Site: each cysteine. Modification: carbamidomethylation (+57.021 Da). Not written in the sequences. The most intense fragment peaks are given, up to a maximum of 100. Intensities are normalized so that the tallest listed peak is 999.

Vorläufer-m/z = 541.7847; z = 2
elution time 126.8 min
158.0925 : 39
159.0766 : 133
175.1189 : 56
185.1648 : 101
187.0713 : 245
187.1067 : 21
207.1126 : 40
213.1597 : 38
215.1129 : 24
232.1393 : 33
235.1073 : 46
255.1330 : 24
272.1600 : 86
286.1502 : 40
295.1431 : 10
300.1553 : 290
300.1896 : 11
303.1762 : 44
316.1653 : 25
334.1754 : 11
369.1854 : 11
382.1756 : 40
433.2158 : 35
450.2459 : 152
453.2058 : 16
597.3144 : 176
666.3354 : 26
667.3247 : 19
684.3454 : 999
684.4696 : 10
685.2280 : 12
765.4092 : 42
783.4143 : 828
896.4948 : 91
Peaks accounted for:
175.1189: y(1) +R
232.1393: y(2) +G
303.1762: y(3) +A
450.2459: y(4) +F
597.3144: y(5) +F
684.3454: y(6) +S
783.4143: y(7) +V
896.4948: y(8) +I
187.0713: b(2) +DA
300.1553: b(3) +I
158.0925: y(1)-17
215.1129: y(2)-17
286.1502: y(3)-17
433.2158: y(4)-17
666.3354: y(6)-18
667.3247: y(6)-17
765.4092: y(7)-18
159.0766: a(2)
272.1600: a(3)
185.1648: int. IV-28
187.1067: int. VS
207.1126: int. SF-28
213.1597: int. IV
235.1073: int. SF
295.1431: int. FF
300.1896: int. IVS
316.1653: int. VSF-18
334.1754: int. VSF
382.1756: int. SFF
Best candidate: DAIVSFFAGR, 0.99
PTMs: none; Cleavages seen: 8 of 9; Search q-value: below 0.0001; Protein: ATP synthase subunit b (atpF, Q6MGM3); Position in protein: 55-64; Species: Bdellovibrio bacteriovorus; Measured neutral mass: 1081.555 Da; Residues whose order the peaks leave open: D1-A2

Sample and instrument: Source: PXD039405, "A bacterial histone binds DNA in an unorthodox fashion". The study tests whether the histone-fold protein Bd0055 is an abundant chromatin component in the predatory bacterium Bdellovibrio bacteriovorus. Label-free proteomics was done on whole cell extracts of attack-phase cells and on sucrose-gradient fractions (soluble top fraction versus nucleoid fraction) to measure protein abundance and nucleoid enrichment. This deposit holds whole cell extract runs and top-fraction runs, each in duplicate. Experimental condition: organism: Bdellovibrio bacteriovorus; material: cells; extract: whole cell extract; method: Q Exactive, HCD, 120 min gradient. Peptides were produced with trypsin as the protease. Tandem mass spectra were obtained by HCD.